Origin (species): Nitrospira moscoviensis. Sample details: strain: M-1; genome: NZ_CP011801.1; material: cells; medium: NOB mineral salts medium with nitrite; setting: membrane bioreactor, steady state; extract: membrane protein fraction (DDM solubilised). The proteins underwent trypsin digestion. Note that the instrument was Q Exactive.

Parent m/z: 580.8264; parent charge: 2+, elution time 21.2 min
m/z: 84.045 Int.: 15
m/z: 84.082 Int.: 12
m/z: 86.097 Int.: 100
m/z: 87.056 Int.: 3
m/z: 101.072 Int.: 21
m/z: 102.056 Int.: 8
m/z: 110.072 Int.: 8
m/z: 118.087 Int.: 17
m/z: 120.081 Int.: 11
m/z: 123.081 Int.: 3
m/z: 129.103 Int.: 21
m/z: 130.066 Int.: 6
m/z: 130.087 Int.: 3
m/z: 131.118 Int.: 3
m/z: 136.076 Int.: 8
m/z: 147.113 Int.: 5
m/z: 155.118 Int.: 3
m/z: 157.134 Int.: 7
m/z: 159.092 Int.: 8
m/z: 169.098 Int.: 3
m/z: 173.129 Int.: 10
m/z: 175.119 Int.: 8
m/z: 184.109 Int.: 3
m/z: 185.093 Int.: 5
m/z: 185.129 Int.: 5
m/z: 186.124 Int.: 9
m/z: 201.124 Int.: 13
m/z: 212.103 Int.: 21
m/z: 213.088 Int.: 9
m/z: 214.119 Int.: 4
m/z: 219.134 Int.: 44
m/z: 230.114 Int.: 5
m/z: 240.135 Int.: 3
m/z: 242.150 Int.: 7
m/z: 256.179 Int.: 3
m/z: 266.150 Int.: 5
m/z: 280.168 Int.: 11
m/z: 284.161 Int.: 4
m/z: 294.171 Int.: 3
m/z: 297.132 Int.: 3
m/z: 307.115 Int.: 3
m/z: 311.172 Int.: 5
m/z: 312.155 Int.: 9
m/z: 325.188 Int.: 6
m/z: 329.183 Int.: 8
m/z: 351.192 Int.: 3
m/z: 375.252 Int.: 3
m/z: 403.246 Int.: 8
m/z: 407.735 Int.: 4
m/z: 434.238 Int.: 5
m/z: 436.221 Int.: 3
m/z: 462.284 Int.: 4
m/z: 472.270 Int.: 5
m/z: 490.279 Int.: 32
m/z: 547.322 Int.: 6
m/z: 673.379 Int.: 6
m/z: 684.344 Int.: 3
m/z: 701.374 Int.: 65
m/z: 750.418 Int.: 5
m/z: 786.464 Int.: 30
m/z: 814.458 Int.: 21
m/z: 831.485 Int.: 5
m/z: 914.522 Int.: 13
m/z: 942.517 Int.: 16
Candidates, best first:
1. RVFSPNLQTV 99%
Modified residues: none | Bond coverage: 8 of 9 | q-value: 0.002 | From protein: Large ribosomal subunit protein bL28 (rpmB, A0A0K2GBJ7) | Residues: 27-36 | Neutral mass: 1159.638 Da | Residues whose order the peaks leave open: R1-V2
Peak assignments:
m/z: 84.045 Int.: 15 [imm. Q-NH3]
m/z: 84.082 Int.: 12 [none]
m/z: 86.097 Int.: 100 [imm. L/I]
m/z: 87.056 Int.: 3 [imm. N]
m/z: 101.072 Int.: 21 [imm. Q]
m/z: 102.056 Int.: 8 [none]
m/z: 110.072 Int.: 8 [none]
m/z: 118.087 Int.: 17 [y1]
m/z: 120.081 Int.: 11 [imm. F]
m/z: 123.081 Int.: 3 [none]
m/z: 129.103 Int.: 21 [none]
m/z: 130.066 Int.: 6 [none]
m/z: 130.087 Int.: 3 [none]
m/z: 131.118 Int.: 3 [none]
m/z: 136.076 Int.: 8 [none]
m/z: 147.113 Int.: 5 [none]
m/z: 155.118 Int.: 3 [none]
m/z: 157.134 Int.: 7 [none]
m/z: 159.092 Int.: 8 [none]
m/z: 169.098 Int.: 3 [none]
m/z: 173.129 Int.: 10 [none]
m/z: 175.119 Int.: 8 [none]
m/z: 184.109 Int.: 3 [internal-PN-CO]
m/z: 185.093 Int.: 5 [internal-SP]
m/z: 185.129 Int.: 5 [none]
m/z: 186.124 Int.: 9 [none]
m/z: 201.124 Int.: 13 [y2-H2O]
m/z: 212.103 Int.: 21 [internal-PN]
m/z: 213.088 Int.: 9 [none]
m/z: 214.119 Int.: 4 [none]
m/z: 219.134 Int.: 44 [y2]
m/z: 230.114 Int.: 5 [internal-QT]
m/z: 240.135 Int.: 3 [none]
m/z: 242.150 Int.: 7 [internal-LQ]
m/z: 256.179 Int.: 3 [b2]
m/z: 266.150 Int.: 5 [none]
m/z: 280.168 Int.: 11 [none]
m/z: 284.161 Int.: 4 [none]
m/z: 294.171 Int.: 3 [b5^2]
m/z: 297.132 Int.: 3 [none]
m/z: 307.115 Int.: 3 [none]
m/z: 311.172 Int.: 5 [none]
m/z: 312.155 Int.: 9 [none]
m/z: 325.188 Int.: 6 [internal-PNL]
m/z: 329.183 Int.: 8 [y3-H2O]
m/z: 351.192 Int.: 3 [b6^2]
m/z: 375.252 Int.: 3 [a3]
m/z: 403.246 Int.: 8 [b3]
m/z: 407.735 Int.: 4 [b7^2]
m/z: 434.238 Int.: 5 [none]
m/z: 436.221 Int.: 3 [none]
m/z: 462.284 Int.: 4 [a4]
m/z: 472.270 Int.: 5 [b4-H2O]
m/z: 490.279 Int.: 32 [b4]
m/z: 547.322 Int.: 6 [none]
m/z: 673.379 Int.: 6 [a6]
m/z: 684.344 Int.: 3 [b6-NH3]
m/z: 701.374 Int.: 65 [b6]
m/z: 750.418 Int.: 5 [none]
m/z: 786.464 Int.: 30 [a7]
m/z: 814.458 Int.: 21 [b7]
m/z: 831.485 Int.: 5 [none]
m/z: 914.522 Int.: 13 [a8]
m/z: 942.517 Int.: 16 [b8]